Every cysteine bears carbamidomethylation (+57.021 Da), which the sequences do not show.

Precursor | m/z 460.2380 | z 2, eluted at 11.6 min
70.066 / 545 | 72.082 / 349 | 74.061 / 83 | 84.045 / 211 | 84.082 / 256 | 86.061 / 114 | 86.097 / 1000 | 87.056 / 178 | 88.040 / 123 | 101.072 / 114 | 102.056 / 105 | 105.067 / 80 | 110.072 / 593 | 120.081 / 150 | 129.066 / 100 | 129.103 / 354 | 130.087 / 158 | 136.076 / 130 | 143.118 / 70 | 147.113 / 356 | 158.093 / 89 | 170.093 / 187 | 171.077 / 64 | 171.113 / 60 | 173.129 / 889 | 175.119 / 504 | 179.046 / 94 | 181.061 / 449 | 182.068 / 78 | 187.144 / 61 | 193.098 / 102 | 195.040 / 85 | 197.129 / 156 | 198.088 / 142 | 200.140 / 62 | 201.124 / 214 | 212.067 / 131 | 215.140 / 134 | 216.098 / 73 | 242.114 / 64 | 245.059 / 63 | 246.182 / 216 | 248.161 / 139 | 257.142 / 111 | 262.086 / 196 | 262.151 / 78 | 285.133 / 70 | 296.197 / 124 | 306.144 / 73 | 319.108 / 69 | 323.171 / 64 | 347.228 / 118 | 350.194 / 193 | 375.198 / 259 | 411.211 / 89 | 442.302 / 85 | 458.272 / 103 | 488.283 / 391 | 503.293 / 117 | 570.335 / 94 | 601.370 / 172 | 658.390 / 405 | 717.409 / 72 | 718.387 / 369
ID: NM(ox)GIIAER, probability 99%
Mods: oxidation on M2; Elemental formula: C37H66N12O13S; Theoretical neutral mass: 918.4593 Da; Error: +2.3 ppm; Matched intensity: 31%; Protein: Anoctamin-6 (Ano6, Q6P9J9); Organism: Mus musculus
Ion assignments:
70.066 / 545 (unassigned) | 72.082 / 349 (unassigned) | 74.061 / 83 (unassigned) | 84.045 / 211 (immonium E-H2O) | 84.082 / 256 (unassigned) | 86.061 / 114 (unassigned) | 86.097 / 1000 (immonium L/I) | 87.056 / 178 (a1) | 88.040 / 123 (unassigned) | 101.072 / 114 (unassigned) | 102.056 / 105 (immonium E) | 105.067 / 80 (unassigned) | 110.072 / 593 (unassigned) | 120.081 / 150 (unassigned) | 129.066 / 100 (unassigned) | 129.103 / 354 (unassigned) | 130.087 / 158 (unassigned) | 136.076 / 130 (unassigned) | 143.118 / 70 (unassigned) | 147.113 / 356 (unassigned) | 158.093 / 89 (y1-NH3) | 170.093 / 187 (unassigned) | 171.077 / 64 (unassigned) | 171.113 / 60 (unassigned) | 173.129 / 889 (unassigned) | 175.119 / 504 (y1) | 179.046 / 94 (unassigned) | 181.061 / 449 (unassigned) | 182.068 / 78 (unassigned) | 187.144 / 61 (unassigned) | 193.098 / 102 (unassigned) | 195.040 / 85 (unassigned) | 197.129 / 156 (unassigned) | 198.088 / 142 (b2-CH4SO) | 200.140 / 62 (unassigned) | 201.124 / 214 (unassigned) | 212.067 / 131 (unassigned) | 215.140 / 134 (unassigned) | 216.098 / 73 (unassigned) | 242.114 / 64 (unassigned) | 245.059 / 63 (b2-NH3) | 246.182 / 216 (unassigned) | 248.161 / 139 (unassigned) | 257.142 / 111 (unassigned) | 262.086 / 196 (b2) | 262.151 / 78 (unassigned) | 285.133 / 70 (unassigned) | 296.197 / 124 (unassigned) | 306.144 / 73 (unassigned) | 319.108 / 69 (b3) | 323.171 / 64 (unassigned) | 347.228 / 118 (unassigned) | 350.194 / 193 (unassigned) | 375.198 / 259 (y3) | 411.211 / 89 (unassigned) | 442.302 / 85 (unassigned) | 458.272 / 103 (unassigned) | 488.283 / 391 (y4) | 503.293 / 117 (unassigned) | 570.335 / 94 (unassigned) | 601.370 / 172 (y5) | 658.390 / 405 (y6) | 717.409 / 72 (unassigned) | 718.387 / 369 (unassigned)

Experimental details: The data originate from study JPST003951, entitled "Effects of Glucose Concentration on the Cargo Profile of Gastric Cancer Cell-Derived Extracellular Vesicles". The sample was sourced from Mus musculus. The study asks how glucose availability shapes the cargo of extracellular vesicles released by gastric cancer cells. GAN-KP mouse gastric cancer cells were cultured in normal glucose, high glucose or long-term high glucose (a model of chronic diabetes), and EVs from the conditioned media were profiled by proteomics and transcriptomics. Enzymatic digestion was performed using trypsin. Acquired on Q Exactive.